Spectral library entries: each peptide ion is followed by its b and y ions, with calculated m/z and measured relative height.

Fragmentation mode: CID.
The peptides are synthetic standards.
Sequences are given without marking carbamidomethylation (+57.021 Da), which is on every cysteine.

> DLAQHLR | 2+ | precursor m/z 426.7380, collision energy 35
m/z = 175.119, intensity = 260, id = y1 | m/z = 229.118, intensity = 599, id = b2 | m/z = 277.164, intensity = 50, id = y4^2+ | m/z = 288.203, intensity = 270, id = y2 |
m/z = 300.155, intensity = 190, id = b3 | m/z = 312.682, intensity = 919, id = y5^2+ | m/z = 369.224, intensity = 779, id = y6^2+ | m/z = 553.320, intensity = 609, id = y4 |
m/z = 565.273, intensity = 110, id = b5 | m/z = 624.358, intensity = 999, id = y5 | m/z = 678.357, intensity = 180, id = b6

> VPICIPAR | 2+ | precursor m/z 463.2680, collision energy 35
m/z = 175.119, intensity = 40, id = y1 | m/z = 197.128, intensity = 60, id = b2 | m/z = 310.213, intensity = 30, id = b3 | m/z = 343.209, intensity = 100, id = y3 |
m/z = 365.207, intensity = 60, id = y6^2+ | m/z = 413.734, intensity = 999, id = y7^2+ | m/z = 456.293, intensity = 80, id = y4 | m/z = 583.327, intensity = 40, id = b5 |
m/z = 616.324, intensity = 240, id = y5 | m/z = 729.408, intensity = 190, id = y6 | m/z = 751.417, intensity = 10, id = b7 | m/z = 826.460, intensity = 40, id = y7

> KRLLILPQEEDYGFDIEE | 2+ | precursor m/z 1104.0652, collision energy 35
m/z = 398.287, intensity = 10, id = b3 | m/z = 505.214, intensity = 20, id = y4 | m/z = 511.371, intensity = 70, id = b4 | m/z = 546.350, intensity = 70, id = b9^2+ |
m/z = 624.456, intensity = 290, id = b5 | m/z = 652.282, intensity = 30, id = y5 | m/z = 668.385, intensity = 20, id = b11^2+ | m/z = 709.304, intensity = 240, id = y6 |
m/z = 737.540, intensity = 829, id = b6 | m/z = 749.917, intensity = 20, id = b12^2+ | m/z = 778.428, intensity = 50, id = b13^2+ | m/z = 834.592, intensity = 50, id = b7 |
m/z = 851.962, intensity = 240, id = b14^2+ | m/z = 872.367, intensity = 310, id = y7 | m/z = 909.475, intensity = 999, id = b15^2+ | m/z = 962.651, intensity = 100, id = b8 |
m/z = 966.017, intensity = 819, id = b16^2+ | m/z = 987.394, intensity = 40, id = y8 | m/z = 1030.539, intensity = 859, id = b17^2+ | m/z = 1040.018, intensity = 250, id = y17^2+ |
m/z = 1091.693, intensity = 120, id = b9 | m/z = 1116.437, intensity = 20, id = y9 | m/z = 1220.736, intensity = 150, id = b10 | m/z = 1245.479, intensity = 30, id = y10 |
m/z = 1335.763, intensity = 719, id = b11 | m/z = 1373.538, intensity = 10, id = y11 | m/z = 1470.591, intensity = 599, id = y12 | m/z = 1498.826, intensity = 140, id = b12 |
m/z = 1555.848, intensity = 60, id = b13 | m/z = 1583.675, intensity = 180, id = y13 | m/z = 1696.759, intensity = 20, id = y14 | m/z = 1702.916, intensity = 60, id = b14 |
m/z = 1817.943, intensity = 30, id = b15 | m/z = 1922.927, intensity = 10, id = y16 | m/z = 1931.027, intensity = 20, id = b16